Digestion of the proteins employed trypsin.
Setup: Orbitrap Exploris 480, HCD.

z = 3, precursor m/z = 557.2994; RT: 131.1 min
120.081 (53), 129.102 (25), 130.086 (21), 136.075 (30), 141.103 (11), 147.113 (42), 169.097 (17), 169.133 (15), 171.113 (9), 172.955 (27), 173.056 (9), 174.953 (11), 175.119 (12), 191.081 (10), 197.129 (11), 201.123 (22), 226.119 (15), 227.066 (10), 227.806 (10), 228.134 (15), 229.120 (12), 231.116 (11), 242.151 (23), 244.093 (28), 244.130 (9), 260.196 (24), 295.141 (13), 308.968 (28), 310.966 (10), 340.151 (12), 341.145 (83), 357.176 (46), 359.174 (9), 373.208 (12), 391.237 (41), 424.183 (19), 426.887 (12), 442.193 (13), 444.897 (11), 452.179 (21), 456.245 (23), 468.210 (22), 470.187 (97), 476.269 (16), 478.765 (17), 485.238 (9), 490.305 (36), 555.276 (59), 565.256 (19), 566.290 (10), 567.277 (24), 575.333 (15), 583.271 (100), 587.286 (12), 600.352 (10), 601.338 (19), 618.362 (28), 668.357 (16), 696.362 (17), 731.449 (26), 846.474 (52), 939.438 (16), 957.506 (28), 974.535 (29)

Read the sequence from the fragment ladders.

From precursor m/z 557.2994 and charge 3+, the neutral mass comes to 1668.876 Da.

y ladder from the C-terminus, baseline water + proton = 19.018:
y1 147.113: +128.095 = K
y2 260.196: +113.083 = L/I
y3 391.237: +131.041 = M
y4 490.305: +99.068 = V
y5 618.362: +128.057 = Q
y6 731.449: +113.087 = L/I
y7 846.474: +115.025 = D
y8 974.535: +128.061 = Q
Between the last y ion and the whole peptide (MH+): 695.35 = a gap that this step does not resolve

b series, read from the N-terminus, starting from a proton (1.007):
b2 169.097: +168.090 = perhaps A + P (order unknown)
b3 226.119: +57.022 = G
b4 341.145: +115.026 = D
b5 470.187: +129.042 = E
b6 583.271: +113.084 = L/I
b? 939.438: +356.167 = a gap that this step does not resolve

Between the cleavages of b 583.271 and y 974.535, by the precursor mass: 113.08 = L/I

What the steps support is (168.090 Da)GDELLQDLQVMLK; they leave the rest open. Mass does not tell L from I, so L stands for either.

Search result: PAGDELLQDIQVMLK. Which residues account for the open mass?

168.090: PA, 168.090 by calculation
Calculated mass 1668.876 Da; observed 1668.876 Da.

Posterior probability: 99%
Peak annotations:
| m/z | ion |
|---|---|
| 129.102 | y1-H2O |
| 130.086 | y1-NH3 |
| 141.103 | a2 |
| 147.113 | y1 |
| 169.097 | b2 |
| 173.056 | int(GD) |
| 201.123 | int(DI-CO) |
| 226.119 | b3 |
| 228.134 | int(QV) |
| 229.120 | int(DI) |
| 231.116 | int(VM) |
| 242.151 | int(LQ) |
| 244.093 | int(QD) |
| 260.196 | y2 |
| 341.145 | b4 |
| 357.176 | int(LQD) |
| 359.174 | int(QVM) |
| 391.237 | y3 |
| 442.193 | a5 |
| 452.179 | b5-H2O |
| 456.245 | int(DIQV) |
| 470.187 | b5 |
| 478.765 | y8-H2O^2+ |
| 485.238 | int(QDIQ) |
| 490.305 | y4 |
| 555.276 | a6 |
| 565.256 | b6-H2O |
| 583.271 | b6 |
| 601.338 | y5-NH3 |
| 618.362 | y5 |
| 731.449 | y6 |
| 846.474 | y7 |
| 939.438 | b9 |
| 957.506 | y8-NH3 |
| 974.535 | y8 |